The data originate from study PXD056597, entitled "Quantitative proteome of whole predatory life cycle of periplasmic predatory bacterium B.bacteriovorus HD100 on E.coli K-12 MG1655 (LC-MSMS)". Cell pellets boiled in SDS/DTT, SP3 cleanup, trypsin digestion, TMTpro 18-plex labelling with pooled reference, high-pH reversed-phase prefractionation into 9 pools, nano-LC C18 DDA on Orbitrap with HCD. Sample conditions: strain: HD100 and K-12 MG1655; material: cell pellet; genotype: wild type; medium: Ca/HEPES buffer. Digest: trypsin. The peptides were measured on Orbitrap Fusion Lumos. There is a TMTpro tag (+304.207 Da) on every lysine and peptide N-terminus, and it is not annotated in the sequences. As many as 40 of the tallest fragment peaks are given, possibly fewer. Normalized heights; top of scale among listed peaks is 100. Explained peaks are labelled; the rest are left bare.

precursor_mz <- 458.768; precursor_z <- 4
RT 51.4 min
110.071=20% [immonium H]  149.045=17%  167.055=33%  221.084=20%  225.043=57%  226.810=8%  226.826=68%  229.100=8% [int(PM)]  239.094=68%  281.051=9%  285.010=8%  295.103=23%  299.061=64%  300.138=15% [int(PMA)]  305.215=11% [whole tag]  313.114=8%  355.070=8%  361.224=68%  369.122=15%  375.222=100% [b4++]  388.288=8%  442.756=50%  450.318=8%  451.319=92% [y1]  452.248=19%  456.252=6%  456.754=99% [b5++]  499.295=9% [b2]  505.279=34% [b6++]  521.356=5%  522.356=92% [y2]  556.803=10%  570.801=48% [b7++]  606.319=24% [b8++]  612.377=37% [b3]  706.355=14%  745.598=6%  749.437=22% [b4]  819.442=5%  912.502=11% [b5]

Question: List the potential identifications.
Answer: HGLHYPMAVAK - almost certain

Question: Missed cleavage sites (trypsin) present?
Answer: Missed sites: 0.